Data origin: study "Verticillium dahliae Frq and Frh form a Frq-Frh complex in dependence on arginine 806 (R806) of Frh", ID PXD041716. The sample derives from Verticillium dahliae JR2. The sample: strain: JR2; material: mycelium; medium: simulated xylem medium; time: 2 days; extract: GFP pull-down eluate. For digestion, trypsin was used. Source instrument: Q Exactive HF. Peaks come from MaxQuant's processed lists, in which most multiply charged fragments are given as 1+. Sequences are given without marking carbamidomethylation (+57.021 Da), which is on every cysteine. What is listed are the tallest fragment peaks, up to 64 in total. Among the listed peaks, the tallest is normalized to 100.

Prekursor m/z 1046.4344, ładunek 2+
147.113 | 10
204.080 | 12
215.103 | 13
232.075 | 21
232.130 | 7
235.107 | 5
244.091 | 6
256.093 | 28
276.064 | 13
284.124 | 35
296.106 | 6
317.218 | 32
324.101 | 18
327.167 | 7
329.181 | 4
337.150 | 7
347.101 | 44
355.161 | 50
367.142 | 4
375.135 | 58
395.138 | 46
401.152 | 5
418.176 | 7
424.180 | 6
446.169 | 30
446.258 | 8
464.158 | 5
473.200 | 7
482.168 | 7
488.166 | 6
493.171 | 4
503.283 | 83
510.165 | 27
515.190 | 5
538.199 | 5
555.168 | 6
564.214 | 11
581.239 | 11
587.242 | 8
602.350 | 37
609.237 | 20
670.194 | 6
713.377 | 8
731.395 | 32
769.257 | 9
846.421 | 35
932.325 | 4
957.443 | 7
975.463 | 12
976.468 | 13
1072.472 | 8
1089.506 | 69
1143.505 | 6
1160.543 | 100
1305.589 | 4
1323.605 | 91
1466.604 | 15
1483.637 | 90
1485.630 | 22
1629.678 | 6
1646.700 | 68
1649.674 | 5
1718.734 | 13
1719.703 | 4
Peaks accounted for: {"147.113": "y1", "317.218": "y3", "446.258": "y4", "503.283": "y5", "602.350": "y6", "731.395": "y7", "846.421": "y8", "975.463": "y9", "1089.506": "y10", "1160.543": "y11", "1323.605": "y12", "1483.637": "y13", "1646.700": "y14", "215.103": "b2", "375.135": "b3", "446.169": "b4", "609.237": "b5", "769.257": "b6", "932.325": "b7", "713.377": "y7-H2O", "957.443": "y9-H2O", "1072.472": "y10-NH3", "1305.589": "y12-H2O", "1466.604": "y13-NH3", "1629.678": "y14-NH3", "418.176": "a4", "581.239": "a5", "204.080": "internal CA-CO", "232.075": "internal CA", "235.107": "internal AY", "244.091": "internal NE", "276.064": "internal DC", "296.106": "internal YC-CO", "324.101": "internal YC", "347.101": "internal DCA", "395.138": "internal CAY", "510.165": "internal DCAY", "555.168": "internal CAYC", "976.468": "y9 M+1"}
Ranked matches:
1. VDCAYCYANEDEVGEGLK [confident]
Calculated mass: 2090.8561 Da | Precursor error: -0.9 ppm | Matched intensity: 80% | Bond coverage: 15 of 17 | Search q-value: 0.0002 | Source protein: NADP-dependent oxidoreductase domain-containing protein (BJF96_g9469, A0A2J8DSQ4) | Precursor neutral mass: 2090.854 Da | Stretches of unproven order: V1-D2, G16-L17